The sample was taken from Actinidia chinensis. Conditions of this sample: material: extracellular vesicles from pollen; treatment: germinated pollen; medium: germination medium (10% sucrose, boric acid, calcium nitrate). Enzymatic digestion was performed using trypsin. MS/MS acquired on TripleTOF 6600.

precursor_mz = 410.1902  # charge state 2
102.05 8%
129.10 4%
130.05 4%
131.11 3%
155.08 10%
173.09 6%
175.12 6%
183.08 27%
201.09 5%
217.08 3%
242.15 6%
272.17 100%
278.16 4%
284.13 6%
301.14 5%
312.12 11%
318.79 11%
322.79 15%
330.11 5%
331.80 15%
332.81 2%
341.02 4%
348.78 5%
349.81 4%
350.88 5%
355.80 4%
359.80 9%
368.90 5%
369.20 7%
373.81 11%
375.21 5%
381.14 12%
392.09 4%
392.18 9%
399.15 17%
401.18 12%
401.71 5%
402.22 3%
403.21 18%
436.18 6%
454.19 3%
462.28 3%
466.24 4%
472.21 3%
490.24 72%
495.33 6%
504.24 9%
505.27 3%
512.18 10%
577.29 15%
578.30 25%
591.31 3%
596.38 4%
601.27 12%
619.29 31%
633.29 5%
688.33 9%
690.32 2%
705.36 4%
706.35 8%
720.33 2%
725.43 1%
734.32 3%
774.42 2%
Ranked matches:
- EAESMPR [high]
Chemical formula: C32H54N10O13S; Calculated monoisotopic mass: 818.3593 Da; Explained intensity: 52%; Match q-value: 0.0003; Observed mass: 818.366 Da
Interpreted peaks: 272.17 (y2), 490.24 (y4), 619.29 (y5), 183.08 (b2-18), 403.21 (y3), 399.15 (b4-18), 601.27 (y5-18), 401.18 (prec-18^2), 312.12 (b3-18), 102.05 (a1), 173.09 (a2), 175.12 (y1), 201.09 (b2), 301.14 (y5-18^2), 690.32 (y6)